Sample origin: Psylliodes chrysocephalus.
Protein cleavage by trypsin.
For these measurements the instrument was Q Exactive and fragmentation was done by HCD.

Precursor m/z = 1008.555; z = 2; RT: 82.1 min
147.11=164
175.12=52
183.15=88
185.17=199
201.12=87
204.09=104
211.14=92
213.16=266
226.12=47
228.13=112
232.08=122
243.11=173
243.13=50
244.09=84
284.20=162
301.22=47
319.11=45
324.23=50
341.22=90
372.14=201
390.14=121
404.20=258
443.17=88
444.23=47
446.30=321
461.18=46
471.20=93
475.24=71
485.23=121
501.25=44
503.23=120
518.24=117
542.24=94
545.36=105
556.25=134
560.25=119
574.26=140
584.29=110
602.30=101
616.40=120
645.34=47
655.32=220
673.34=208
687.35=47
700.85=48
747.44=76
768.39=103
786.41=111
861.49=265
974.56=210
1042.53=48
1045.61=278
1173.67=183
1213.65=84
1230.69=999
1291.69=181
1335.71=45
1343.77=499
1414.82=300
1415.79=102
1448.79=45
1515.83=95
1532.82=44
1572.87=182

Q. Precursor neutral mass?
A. 2015.095 Da, the result of (m/z minus 1.00728) times 2.

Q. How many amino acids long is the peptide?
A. The peptide is 20 residues long.

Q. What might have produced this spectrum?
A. IVAC(cam)GTALGQAINMAVSLVK (0.99)

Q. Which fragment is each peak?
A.
147.11: y(1)
185.17: a(2)
201.12: SL internal
213.16: b(2)
228.13: IN internal
232.08: AC(cam) internal
284.20: b(3)
319.11: C(cam)GT internal
390.14: AC(cam)GT internal
444.23: b(4)
446.30: y(4)
501.25: b(5)
545.36: y(5)
584.29: b(6)-H2O
602.30: b(6)
616.40: y(6)
645.34: a(7)
655.32: b(7)-H2O
673.34: b(7)
747.44: y(7)
768.39: b(8)-H2O
786.41: b(8)
861.49: y(8)
974.56: y(9)
1042.53: b(11)
1045.61: y(10)
1173.67: y(11)
1213.65: y(12)-NH3
1230.69: y(12)
1343.77: y(13)
1414.82: y(14)
1515.83: y(15)
1572.87: y(16)

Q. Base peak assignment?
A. That's y(12) at m/z 1230.69, in other words the last 12 residues (GQAINMAVSLVK), charge 1+.